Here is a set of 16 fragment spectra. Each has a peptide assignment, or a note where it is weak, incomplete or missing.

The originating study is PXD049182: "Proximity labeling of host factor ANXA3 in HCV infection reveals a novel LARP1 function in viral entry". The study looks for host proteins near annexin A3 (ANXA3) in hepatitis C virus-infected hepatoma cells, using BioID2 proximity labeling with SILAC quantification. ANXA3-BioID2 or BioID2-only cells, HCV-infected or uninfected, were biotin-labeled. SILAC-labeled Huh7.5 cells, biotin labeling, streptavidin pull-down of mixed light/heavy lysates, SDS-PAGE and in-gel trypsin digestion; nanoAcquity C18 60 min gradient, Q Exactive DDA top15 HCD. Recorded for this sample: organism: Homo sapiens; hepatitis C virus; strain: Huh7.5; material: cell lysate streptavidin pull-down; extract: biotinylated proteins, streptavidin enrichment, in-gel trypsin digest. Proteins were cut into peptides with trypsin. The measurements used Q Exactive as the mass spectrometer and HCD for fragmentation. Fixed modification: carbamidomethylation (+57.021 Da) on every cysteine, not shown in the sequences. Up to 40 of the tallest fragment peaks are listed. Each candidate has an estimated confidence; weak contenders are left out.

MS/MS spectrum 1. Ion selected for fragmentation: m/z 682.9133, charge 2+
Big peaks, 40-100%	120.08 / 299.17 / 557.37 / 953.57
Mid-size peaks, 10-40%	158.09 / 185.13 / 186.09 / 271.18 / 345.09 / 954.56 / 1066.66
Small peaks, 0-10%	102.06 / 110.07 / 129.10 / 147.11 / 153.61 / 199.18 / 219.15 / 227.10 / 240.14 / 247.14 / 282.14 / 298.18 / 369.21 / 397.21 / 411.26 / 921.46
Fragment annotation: b3 (299.17), y9 (953.57), y5 (557.37), b2 (186.09), int(AL) (185.13), a3 (271.18), a2 (158.09), y10 (1066.66), y1-H2O (129.10), int(IPS) (298.18), int(IPSL) (411.26), int(LPEG) (397.21), int(PE) (227.10), y1 (147.11), b3-NH3 (282.14), imm E (102.06)
Potential peptides:
#1 NALLPEGIPSLLK - 0.90
Chemical formula: C63H109N15O18
Explained intensity: 73%
From protein: Microsomal triglyceride transfer protein large subunit (MTTP, P55157)

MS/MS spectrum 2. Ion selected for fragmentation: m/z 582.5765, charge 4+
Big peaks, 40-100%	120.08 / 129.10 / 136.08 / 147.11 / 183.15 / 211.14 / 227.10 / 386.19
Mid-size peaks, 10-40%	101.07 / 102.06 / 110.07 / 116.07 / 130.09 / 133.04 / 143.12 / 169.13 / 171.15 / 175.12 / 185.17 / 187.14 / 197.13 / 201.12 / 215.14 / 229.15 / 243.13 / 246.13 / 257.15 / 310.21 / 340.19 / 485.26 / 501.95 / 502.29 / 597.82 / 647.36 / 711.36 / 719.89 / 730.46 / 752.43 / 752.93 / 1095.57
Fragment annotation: imm F (120.08), y13(2+) (752.93), a2 (215.14), b2 (243.13), b4 (485.26), y1 (175.12), a1 (102.06), imm Q (101.07)
Potential peptides:
#1 [Acetyl]-SIEIPAGLTELLQGFTVEVLR - 0.60

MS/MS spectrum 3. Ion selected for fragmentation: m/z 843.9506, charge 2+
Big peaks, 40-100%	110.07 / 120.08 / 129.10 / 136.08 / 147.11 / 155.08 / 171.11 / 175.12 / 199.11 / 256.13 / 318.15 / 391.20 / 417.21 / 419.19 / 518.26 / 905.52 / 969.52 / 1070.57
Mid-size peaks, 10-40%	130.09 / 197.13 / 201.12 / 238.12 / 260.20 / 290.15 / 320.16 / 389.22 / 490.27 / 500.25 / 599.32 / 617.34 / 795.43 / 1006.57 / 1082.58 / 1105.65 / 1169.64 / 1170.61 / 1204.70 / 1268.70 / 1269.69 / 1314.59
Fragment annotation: y1-H2O (129.10), a4 (391.20), y8 (969.52), b3 (256.13), int(PGY) (318.15), imm Y (136.08), b4 (419.19), imm H (110.07), y8-CH4SO (905.52), a2 (171.11), b2 (199.11), y1 (147.11), int(PG) (155.08), y9 (1070.57), b5 (518.26), int(PGYV) (417.21), y10 (1169.64), y10-CH4SO (1105.65), y1-NH3 (130.09), y9-CH4SO (1006.57), b5-H2O (500.25), y11 (1268.70), b6 (617.34), a5 (490.27), y11-CH4SO (1204.70), b3-H2O (238.12), b6-H2O (599.32), int(VT) (201.12), y2 (260.20), int(GYV) (320.16)
Potential peptides:
#1 TPGYVVTPHTM[Oxidation]NLLK - 0.99
Chemical formula: C76H123N19O22S
Explained intensity: 82%
From protein: Glutamine--tRNA ligase (QARS1, P47897)

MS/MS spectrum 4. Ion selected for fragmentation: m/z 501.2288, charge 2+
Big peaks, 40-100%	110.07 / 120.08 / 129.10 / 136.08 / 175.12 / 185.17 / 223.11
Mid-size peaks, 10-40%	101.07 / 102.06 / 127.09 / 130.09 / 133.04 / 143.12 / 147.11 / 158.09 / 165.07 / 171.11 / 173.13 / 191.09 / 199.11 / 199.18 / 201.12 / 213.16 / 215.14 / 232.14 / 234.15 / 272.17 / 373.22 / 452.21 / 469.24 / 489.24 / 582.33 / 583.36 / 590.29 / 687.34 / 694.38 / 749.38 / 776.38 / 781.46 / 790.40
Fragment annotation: y1-H2O (129.10), y1 (147.11), y1-NH3 (130.09), y2 (234.15), imm C(cam) (133.04), y6 (694.38)
Potential peptides:
#1 M[Oxidation]CSLM[Oxidation]LSK - 0.90
Chemical formula: C39H72N10O14S3
Explained intensity: 20%
From protein: Eukaryotic translation initiation factor 4 gamma 2 (EIF4G2, P78344)

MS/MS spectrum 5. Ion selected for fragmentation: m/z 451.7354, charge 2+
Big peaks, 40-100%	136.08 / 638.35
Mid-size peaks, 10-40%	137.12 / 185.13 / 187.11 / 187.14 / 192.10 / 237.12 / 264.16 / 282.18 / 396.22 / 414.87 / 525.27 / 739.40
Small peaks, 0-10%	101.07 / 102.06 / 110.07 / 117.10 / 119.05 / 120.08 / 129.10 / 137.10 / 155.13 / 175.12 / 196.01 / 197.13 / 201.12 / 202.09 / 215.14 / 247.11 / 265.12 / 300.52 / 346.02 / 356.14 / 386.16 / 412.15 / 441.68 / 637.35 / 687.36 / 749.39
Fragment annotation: imm Y (136.08), y5 (638.35), a2 (237.12), y4 (525.27), b2 (265.12), b2-H2O (247.11), y1-H2O (129.10)
Potential peptides:
#1 TYITYNK - 0.55
#2 TYFTDKK - 0.25

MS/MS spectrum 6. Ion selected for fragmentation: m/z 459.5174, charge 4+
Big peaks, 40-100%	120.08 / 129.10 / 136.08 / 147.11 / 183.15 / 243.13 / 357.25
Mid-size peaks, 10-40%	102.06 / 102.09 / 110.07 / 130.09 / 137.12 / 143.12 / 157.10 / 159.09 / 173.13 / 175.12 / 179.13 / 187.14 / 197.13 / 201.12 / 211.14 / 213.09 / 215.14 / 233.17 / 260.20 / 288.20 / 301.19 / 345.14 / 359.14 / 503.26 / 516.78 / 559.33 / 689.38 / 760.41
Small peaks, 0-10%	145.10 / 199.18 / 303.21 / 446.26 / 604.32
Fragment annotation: y1-H2O (129.10), imm Y (136.08), y3 (357.25), y1 (147.11), int(PI-CO) (183.15), b2 (243.13), a2 (215.14), y1-NH3 (130.09), b9(2+) (516.78), imm E (102.06), y2 (260.20), int(PI) (211.14), y3(2+) (179.13), int(PD) (213.09), int(VP) (197.13), imm H (110.07)
Potential peptides:
#1 IEIAQKHPDIYAVPIK - 0.90
Chemical formula: C86H139N21O23
Explained intensity: 62%
From protein: Tight junction protein 2 (TJP2, Q9UDY2)

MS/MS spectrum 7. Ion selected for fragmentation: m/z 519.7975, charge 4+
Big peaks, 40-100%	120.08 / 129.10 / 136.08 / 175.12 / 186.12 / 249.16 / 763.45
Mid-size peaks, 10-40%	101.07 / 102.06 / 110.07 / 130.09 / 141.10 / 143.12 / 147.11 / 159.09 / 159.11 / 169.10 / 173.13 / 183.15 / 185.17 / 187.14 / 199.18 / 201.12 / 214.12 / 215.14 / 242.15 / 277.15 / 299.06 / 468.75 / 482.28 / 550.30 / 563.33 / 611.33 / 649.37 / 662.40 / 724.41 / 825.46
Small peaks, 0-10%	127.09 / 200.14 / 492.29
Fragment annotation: a2 (186.12), y1 (175.12), imm Q (101.07), imm H (110.07), y5 (611.33), y7 (825.46), y4 (482.28), imm E (102.06), y6 (724.41), b2 (214.12), y8-NH3(2+) (468.75)
Potential peptides:
#1 NVQDIKNVVLQTLEGHLR - 0.90
Chemical formula: C90H154N28O28
Explained intensity: 27%
From protein: Flotillin-2 (FLOT2, Q14254)

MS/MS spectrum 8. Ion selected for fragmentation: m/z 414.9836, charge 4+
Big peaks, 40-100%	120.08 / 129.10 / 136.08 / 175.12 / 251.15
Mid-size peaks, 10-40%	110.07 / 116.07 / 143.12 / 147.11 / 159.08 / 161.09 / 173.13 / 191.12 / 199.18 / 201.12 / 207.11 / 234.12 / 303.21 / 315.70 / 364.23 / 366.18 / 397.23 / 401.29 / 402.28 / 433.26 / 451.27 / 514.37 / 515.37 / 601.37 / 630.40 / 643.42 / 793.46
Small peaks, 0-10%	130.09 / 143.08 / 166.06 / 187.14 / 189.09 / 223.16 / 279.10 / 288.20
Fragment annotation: imm Y (136.08), y1 (175.12), b2 (251.15), y5 (630.40), int(LS) (201.12), imm H (110.07), y4 (515.37), b3 (364.23), y3 (402.28), b4 (451.27), b4-H2O (433.26), y6(2+) (397.23), int(LS-CO) (173.13), y2 (303.21), y5(2+) (315.70), y6 (793.46), a2 (223.16), int(YD) (279.10)
Potential peptides:
#1 LHLSLNDAYDLVKR - 0.99
Chemical formula: C74H121N21O22
Explained intensity: 53%
From protein: Dual specificity protein phosphatase 9 (DUSP9, Q99956)

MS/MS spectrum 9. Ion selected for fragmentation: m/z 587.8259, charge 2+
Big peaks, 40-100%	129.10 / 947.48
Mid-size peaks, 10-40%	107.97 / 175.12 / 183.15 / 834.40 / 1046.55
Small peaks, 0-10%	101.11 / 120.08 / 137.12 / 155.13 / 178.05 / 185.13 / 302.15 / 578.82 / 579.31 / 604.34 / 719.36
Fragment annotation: y8 (947.48), y7 (834.40), y1 (175.12), y9 (1046.55), y5 (604.34), prec-NH3(2+) (579.31), prec-H2O(2+) (578.82), a1 (101.11)
Potential peptides:
#1 KVIDDTNITR - 0.99
Chemical formula: C49H87N15O18
Explained intensity: 45%
From protein: Keratin, type I cytoskeletal 18 (KRT18, P05783)

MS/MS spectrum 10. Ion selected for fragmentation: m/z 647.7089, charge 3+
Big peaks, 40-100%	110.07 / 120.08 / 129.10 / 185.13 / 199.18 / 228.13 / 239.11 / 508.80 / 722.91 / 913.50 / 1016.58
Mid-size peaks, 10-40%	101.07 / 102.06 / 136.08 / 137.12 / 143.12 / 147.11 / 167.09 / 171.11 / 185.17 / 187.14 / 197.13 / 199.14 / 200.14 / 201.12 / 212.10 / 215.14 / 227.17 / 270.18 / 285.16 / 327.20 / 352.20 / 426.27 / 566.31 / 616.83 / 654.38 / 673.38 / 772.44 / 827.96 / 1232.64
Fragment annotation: y1-H2O (129.10), imm Q (101.07), y12(2+) (673.38), y11 (1232.64), y11(2+) (616.83), y1 (147.11), y10(2+) (566.31), b3-H2O (352.20), imm E (102.06)
Potential peptides:
#1 LQQLLITLPTEASTWVK - 0.90
Chemical formula: C90H149N21O26
Explained intensity: 17%
From protein: Zinc finger protein 69 homolog B (ZFP69B, Q9UJL9)

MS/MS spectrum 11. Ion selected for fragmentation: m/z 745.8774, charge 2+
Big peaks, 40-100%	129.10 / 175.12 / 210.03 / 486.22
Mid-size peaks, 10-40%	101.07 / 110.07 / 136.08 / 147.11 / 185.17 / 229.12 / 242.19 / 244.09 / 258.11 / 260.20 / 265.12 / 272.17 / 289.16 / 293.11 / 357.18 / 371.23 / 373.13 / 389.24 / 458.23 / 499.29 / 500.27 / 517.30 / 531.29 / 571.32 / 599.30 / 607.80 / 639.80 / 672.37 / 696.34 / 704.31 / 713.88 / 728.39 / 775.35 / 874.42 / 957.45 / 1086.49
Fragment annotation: y1 (175.12), imm Y (136.08), prec-CH4SO(2+) (713.88), y6 (775.35), y10(2+) (639.80), y8-CH4SO (957.45), y9-CH4SO (1086.49), y10-CH4SO(2+) (607.80), a2 (185.17), y5 (704.31), y7 (874.42), int(LKE) (371.23), imm H (110.07), y11(2+) (696.34)
Potential peptides:
#1 VLKEM[Oxidation]VAHNYDR - 0.99
Chemical formula: C64H103N19O20S
Explained intensity: 31%
From protein: Microsomal triglyceride transfer protein large subunit (MTTP, P55157)

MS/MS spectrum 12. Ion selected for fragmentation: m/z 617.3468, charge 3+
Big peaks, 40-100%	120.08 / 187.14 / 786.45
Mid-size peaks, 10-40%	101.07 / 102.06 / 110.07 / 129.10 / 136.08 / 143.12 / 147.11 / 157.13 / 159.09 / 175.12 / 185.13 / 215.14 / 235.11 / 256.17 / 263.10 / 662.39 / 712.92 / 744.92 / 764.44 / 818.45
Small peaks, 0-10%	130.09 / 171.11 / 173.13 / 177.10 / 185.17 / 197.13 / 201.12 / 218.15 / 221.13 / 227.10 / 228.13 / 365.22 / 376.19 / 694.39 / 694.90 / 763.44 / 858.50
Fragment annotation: a2 (187.14), imm F (120.08), y13-CH4SO(2+) (786.45), b2 (215.14), y13(2+) (818.45), y1 (175.12), imm Q (101.07), y12-CH4SO(2+) (712.92), y12(2+) (744.92), y11-CH4SO(2+) (662.39), imm E (102.06), y11(2+) iso1 (694.90), y11(2+) (694.39), b2-H2O (197.13)
Potential peptides:
#1 TLFTLEELRAQM[Oxidation]LIR - 0.90
Chemical formula: C82H140N22O24S
Explained intensity: 53%
From protein: Unconventional myosin-Id (MYO1D, O94832)

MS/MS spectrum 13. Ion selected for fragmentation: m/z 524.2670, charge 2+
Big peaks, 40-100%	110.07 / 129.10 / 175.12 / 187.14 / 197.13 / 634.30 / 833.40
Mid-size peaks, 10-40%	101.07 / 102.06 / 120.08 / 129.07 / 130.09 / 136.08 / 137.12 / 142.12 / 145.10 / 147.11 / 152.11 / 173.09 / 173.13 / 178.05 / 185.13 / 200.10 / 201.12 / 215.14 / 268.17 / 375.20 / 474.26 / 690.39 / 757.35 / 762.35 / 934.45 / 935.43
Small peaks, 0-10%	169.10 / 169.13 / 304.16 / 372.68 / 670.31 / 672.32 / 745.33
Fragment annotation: y7 (833.40), y1 (175.12), y5 (634.30), a2 (187.14), b2-H2O (197.13), b2 (215.14), y4 (474.26), y3 (375.20), y6 (762.35), y8 (934.45), imm Q (101.07), imm E (102.06), int(TA-CO) (145.10), b3-H2O (268.17), int(TA) (173.09), int(AQ) (200.10), y6-H2O(2+) (372.68), y2 (304.16), y6-NH3 (745.33)
Potential peptides:
#1 LTAQCVAER - 0.99
Chemical formula: C42H74N14O15S
Explained intensity: 52%
From protein: TGF-beta receptor type-2 (TGFBR2, P37173)

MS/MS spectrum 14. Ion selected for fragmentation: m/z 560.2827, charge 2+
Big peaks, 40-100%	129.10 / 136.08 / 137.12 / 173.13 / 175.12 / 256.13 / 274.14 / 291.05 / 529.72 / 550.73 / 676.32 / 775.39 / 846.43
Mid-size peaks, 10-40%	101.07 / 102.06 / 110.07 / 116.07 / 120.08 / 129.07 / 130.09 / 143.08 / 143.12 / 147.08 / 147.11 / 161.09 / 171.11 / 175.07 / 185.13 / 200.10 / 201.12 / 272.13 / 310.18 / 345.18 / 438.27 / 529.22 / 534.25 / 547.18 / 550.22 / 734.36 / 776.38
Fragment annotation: y7 (846.43), y1 (175.12), y5 (676.32), b3-H2O (256.13), y6 (775.39), b3 (274.14), b2 (175.07), b4 (345.18), a2 (147.08)
Potential peptides:
#1 SSVAVNNCIR - 0.99
Chemical formula: C44H78N16O16S
Explained intensity: 34%

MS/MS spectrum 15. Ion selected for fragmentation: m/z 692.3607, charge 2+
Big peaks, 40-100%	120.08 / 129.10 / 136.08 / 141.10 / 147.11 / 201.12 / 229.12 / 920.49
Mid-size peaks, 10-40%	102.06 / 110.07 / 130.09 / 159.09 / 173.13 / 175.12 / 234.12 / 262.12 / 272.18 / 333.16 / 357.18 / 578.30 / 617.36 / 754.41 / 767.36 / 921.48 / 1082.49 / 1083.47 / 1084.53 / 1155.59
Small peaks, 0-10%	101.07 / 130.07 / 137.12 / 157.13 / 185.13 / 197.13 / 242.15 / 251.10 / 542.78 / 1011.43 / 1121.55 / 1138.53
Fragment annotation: a2 (201.12), y1-H2O (129.10), b2 (229.12), y1 (147.11), imm H (110.07), y11(2+) (578.30), y7 (754.41), y1-NH3 (130.09), y6 (617.36), b7 (767.36), y11 (1155.59), b4 (357.18), b11 (1138.53), y10(2+) (542.78), int(LAG) (242.15)
Potential peptides:
#1 DLAGCIHGLSNVK - 0.99
Chemical formula: C58H98N18O19S
Explained intensity: 46%
From protein: Isocitrate dehydrogenase [NADP], mitochondrial (IDH2, P48735)

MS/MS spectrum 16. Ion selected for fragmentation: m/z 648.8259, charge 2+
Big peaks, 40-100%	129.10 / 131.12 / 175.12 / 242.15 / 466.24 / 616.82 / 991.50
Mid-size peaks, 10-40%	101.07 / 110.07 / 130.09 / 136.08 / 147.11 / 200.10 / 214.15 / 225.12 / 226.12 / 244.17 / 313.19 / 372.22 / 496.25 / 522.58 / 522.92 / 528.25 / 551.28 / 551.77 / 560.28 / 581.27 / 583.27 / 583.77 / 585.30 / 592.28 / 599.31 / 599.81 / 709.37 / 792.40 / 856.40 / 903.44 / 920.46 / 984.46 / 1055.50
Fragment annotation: b2 (242.15), y8-CH4SO (991.50), prec-CH4SO(2+) (616.82), y3 (466.24), y1 (175.12), y8 (1055.50), y6-CH4SO (792.40), y5 (709.37), b2-NH3 (225.12), b3 (313.19), y8-CH4SO(2+) (496.25), y4 (581.27), y8(2+) (528.25), y9-NH3(2+) (583.77), y7-CH4SO (920.46), int(QA) (200.10), y6 (856.40), y9-H2O(2+) (583.27), imm Q (101.07), y9-CH4SO(2+) (560.28), y7 (984.46), imm Y (136.08), y9(2+) (592.28), a2 (214.15)
Potential peptides:
#1 LQAQM[Oxidation]KDYQR - 0.99
Chemical formula: C54H89N17O18S
Explained intensity: 65%
From protein: Myosin-10 (MYH10, P35580)